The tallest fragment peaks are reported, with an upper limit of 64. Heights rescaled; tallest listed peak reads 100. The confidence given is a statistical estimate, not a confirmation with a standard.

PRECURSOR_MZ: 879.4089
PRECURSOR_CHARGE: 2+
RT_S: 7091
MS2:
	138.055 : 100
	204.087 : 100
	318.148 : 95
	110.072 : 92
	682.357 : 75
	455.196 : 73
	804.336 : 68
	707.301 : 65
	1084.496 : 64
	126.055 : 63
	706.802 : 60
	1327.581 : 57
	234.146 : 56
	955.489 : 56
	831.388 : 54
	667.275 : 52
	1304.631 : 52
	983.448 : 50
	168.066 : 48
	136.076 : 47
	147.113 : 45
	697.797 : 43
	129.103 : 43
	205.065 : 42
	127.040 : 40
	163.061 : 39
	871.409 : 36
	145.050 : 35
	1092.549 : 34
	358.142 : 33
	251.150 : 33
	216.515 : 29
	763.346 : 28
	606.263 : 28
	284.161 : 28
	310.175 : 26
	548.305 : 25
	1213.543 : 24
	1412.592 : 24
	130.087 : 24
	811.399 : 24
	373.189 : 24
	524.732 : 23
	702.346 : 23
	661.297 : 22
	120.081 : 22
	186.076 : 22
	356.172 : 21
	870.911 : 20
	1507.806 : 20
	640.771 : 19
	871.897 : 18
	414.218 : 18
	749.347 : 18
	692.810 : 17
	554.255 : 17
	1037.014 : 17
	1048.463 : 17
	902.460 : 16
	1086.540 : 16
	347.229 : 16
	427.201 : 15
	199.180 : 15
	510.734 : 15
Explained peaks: 147.113 -> y1 +K, 310.175 -> y2 +Y, 682.357 -> y5 +PFQ, 811.399 -> y6 +E, 983.448 -> y8 +GD, 1084.496 -> y9 +T, 1213.543 -> y10 +E, 1327.581 -> y11 +N, 205.065 -> b2 +TC, 318.148 -> b3 +L, 129.103 -> y1-H2O, 130.087 -> y1-NH3, 373.189 -> internal PFQ, 120.081 -> imm. F, 136.076 -> imm. Y
Top hit: TCLLNETGDEPFQYK - 0.99
Mods: none | Theoretical neutral mass: 1756.7978 Da | Bonds covered: 10 of 14 | Species: Homo sapiens | Observed mass: 1756.803 Da | Residues whose order the peaks leave open: T1-C2, G8-D9, P11-Q13

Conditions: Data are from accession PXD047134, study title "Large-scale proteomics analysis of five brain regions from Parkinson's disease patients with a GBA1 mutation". This one is from Homo sapiens. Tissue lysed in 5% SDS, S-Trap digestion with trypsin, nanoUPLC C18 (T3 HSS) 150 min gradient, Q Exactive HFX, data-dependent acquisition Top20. Recorded for this sample: material: brain tissue; clinical group: idiopathic Parkinson's disease. Digestion protease: trypsin. These are HCD spectra.